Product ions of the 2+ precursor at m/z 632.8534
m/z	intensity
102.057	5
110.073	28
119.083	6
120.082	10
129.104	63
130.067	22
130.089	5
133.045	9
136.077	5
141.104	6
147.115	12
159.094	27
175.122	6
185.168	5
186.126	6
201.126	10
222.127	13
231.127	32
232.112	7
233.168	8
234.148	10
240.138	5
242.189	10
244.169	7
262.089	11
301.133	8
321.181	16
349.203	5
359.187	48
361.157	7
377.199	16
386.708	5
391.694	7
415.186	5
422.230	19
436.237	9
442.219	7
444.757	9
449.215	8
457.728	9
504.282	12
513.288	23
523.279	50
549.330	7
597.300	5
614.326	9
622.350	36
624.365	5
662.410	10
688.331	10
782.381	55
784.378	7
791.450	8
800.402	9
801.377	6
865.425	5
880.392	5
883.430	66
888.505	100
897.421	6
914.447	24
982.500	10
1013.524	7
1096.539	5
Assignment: (-17.03)-QKHPEIIFGGR
Confidence: 0.99
Formula: C58H89N17O15
Calculated mass: 1263.6724 Da
Precursor mass error: +15.7 ppm
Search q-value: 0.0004
Precursor neutral mass: 1263.692 Da
Ions assigned:
102.057	5	imm. E
110.073	28	imm. H
119.083	6	?
120.082	10	imm. F
129.104	63	?
130.067	22	?
130.089	5	?
133.045	9	?
136.077	5	?
141.104	6	?
147.115	12	?
159.094	27	?
175.122	6	y1
185.168	5	?
186.126	6	?
201.126	10	?
222.127	13	b2-18
231.127	32	?
232.112	7	?
233.168	8	?
234.148	10	?
240.138	5	b2
242.189	10	?
244.169	7	?
262.089	11	?
301.133	8	?
321.181	16	?
349.203	5	a3
359.187	48	b3-18
361.157	7	?
377.199	16	b3
386.708	5	?
391.694	7	?
415.186	5	?
422.230	19	?
436.237	9	y4
442.219	7	?
444.757	9	y8^2
449.215	8	?
457.728	9	?
504.282	12	y9-18^2
513.288	23	y9^2
523.279	50	?
549.330	7	?
597.300	5	?
614.326	9	?
622.350	36	?
624.365	5	?
662.410	10	y6
688.331	10	?
782.381	55	?
784.378	7	?
791.450	8	y7
800.402	9	?
801.377	6	?
865.425	5	?
880.392	5	?
883.430	66	?
888.505	100	y8
897.421	6	?
914.447	24	?
982.500	10	?
1013.524	7	?
1096.539	5	?

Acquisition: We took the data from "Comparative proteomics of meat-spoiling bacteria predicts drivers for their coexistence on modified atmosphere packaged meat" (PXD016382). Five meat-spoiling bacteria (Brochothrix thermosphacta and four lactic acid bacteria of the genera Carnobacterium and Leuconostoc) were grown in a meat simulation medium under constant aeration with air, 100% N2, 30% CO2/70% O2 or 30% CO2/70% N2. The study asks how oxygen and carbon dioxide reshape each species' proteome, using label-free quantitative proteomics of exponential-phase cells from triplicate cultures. Experimental condition: material: bacterial cells; medium: meat simulation medium; time: exponential growth phase. The digestion used trypsin. Data were collected with HCD fragmentation on Q Exactive HF-X.